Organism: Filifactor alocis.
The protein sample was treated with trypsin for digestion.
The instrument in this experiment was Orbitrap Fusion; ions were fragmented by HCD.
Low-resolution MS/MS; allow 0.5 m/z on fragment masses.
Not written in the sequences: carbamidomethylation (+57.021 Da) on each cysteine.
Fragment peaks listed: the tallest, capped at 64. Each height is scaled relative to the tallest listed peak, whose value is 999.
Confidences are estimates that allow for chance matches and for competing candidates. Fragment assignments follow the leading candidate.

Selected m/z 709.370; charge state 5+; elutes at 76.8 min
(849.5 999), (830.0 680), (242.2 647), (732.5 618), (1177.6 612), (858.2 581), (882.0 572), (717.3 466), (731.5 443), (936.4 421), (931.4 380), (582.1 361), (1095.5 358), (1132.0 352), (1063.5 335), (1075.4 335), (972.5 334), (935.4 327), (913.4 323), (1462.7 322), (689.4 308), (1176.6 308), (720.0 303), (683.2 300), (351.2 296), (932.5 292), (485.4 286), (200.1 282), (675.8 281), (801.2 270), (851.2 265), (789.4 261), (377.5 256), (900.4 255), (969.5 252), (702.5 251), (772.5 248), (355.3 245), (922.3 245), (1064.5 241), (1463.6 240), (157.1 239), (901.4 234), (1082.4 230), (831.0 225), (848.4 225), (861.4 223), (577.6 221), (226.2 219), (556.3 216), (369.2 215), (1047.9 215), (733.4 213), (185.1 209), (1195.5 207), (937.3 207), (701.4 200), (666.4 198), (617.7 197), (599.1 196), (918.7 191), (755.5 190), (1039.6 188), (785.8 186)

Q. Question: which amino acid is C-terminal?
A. K, lysine.

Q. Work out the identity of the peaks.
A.
200.1 b2
351.2 b7²⁺
485.4 b5 or y4-H2O
683.2 b7-H2O or y12²⁺
701.4 b7
717.3 y19³⁺
731.5 y6
772.5 b8
830.0 y22³⁺
882.0 y24³⁺
900.4 b9
913.4 y16²⁺
931.4 y8
1075.4 y19²⁺
1132.0 y20²⁺
1195.5 y10
1462.7 y13
1463.6 y13+i

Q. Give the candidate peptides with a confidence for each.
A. QAIDGDTAQVGPQIGEHLHLPAVTYAEDIKVEK
Match confidence: very strong
Not ruled out: none in contention

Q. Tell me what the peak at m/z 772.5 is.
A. That's b8 at m/z 772.5, in other words the first 8 residues (QAIDGDTA), charge 1+.

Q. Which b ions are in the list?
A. b2, b7, b8 and b9.